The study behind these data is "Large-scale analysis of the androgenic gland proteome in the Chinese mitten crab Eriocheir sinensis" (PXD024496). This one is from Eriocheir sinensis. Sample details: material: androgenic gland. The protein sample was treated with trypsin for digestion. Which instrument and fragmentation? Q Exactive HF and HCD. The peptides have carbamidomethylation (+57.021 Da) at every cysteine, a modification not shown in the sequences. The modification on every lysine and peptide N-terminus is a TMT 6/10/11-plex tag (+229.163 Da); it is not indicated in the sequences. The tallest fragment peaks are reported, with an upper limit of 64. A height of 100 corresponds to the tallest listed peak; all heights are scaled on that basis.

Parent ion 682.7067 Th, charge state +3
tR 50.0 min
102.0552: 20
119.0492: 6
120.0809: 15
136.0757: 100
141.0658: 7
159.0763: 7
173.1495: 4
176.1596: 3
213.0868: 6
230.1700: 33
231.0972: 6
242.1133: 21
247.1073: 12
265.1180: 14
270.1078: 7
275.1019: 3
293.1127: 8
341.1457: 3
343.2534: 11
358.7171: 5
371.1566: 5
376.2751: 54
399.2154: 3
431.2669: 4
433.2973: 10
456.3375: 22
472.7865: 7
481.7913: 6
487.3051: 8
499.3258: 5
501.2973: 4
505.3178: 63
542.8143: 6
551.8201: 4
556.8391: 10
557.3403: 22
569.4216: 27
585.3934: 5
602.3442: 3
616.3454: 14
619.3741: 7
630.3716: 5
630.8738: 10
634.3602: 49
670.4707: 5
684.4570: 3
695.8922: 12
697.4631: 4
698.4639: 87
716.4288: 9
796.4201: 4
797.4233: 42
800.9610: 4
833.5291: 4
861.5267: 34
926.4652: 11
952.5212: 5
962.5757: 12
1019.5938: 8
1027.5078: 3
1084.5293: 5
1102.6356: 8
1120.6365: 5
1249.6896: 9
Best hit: LLLEYTGTEYEEK
Confidence: 99%
Next best: none in contention
Molecular formula: C88[13C]8H150N16[15N]2O30
Calculated monoisotopic mass: 2045.0974 Da
Error: +0.4 ppm
Explained intensity: 76%
Bonds covered: 12 of 12
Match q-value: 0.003
Protein match: Glutathione S-transferase (GST, A0A4D7AVC7)
Protein positions: 19-31
Observed mass: 2045.098 Da
Matched peaks:
102.0552: 20 "imm(E)"
119.0492: 6 "n/a"
120.0809: 15 "n/a"
136.0757: 100 "imm(Y)"
141.0658: 7 "internal TG-18"
159.0763: 7 "internal TG"
173.1495: 4 "n/a"
176.1596: 3 "n/a"
213.0868: 6 "internal TE-18"
230.1700: 33 "tag ion"
231.0972: 6 "internal TE"
242.1133: 21 "n/a"
247.1073: 12 "internal YT-18"
265.1180: 14 "internal YT"
270.1078: 7 "n/a"
275.1019: 3 "internal EY-18"
293.1127: 8 "internal EY"
341.1457: 3 "n/a"
343.2534: 11 "b1"
358.7171: 5 "n/a"
371.1566: 5 "n/a"
376.2751: 54 "y1"
399.2154: 3 "y4^2"
431.2669: 4 "n/a"
433.2973: 10 "n/a"
456.3375: 22 "b2"
472.7865: 7 "n/a"
481.7913: 6 "n/a"
487.3051: 8 "y2-18"
499.3258: 5 "n/a"
501.2973: 4 "n/a"
505.3178: 63 "y2"
542.8143: 6 "n/a"
551.8201: 4 "n/a"
556.8391: 10 "n/a"
557.3403: 22 "n/a"
569.4216: 27 "b3"
585.3934: 5 "n/a"
602.3442: 3 "n/a"
616.3454: 14 "y3-18"
619.3741: 7 "n/a"
630.3716: 5 "n/a"
630.8738: 10 "n/a"
634.3602: 49 "y3"
670.4707: 5 "a4"
684.4570: 3 "n/a"
695.8922: 12 "n/a"
697.4631: 4 "n/a"
698.4639: 87 "b4"
716.4288: 9 "n/a"
796.4201: 4 "n/a"
797.4233: 42 "y4"
800.9610: 4 "n/a"
833.5291: 4 "a5"
861.5267: 34 "b5"
926.4652: 11 "y5"
952.5212: 5 "n/a"
962.5757: 12 "b6"
1019.5938: 8 "b7"
1027.5078: 3 "y6"
1084.5293: 5 "y7"
1102.6356: 8 "b8-18"
1120.6365: 5 "b8"
1249.6896: 9 "b9"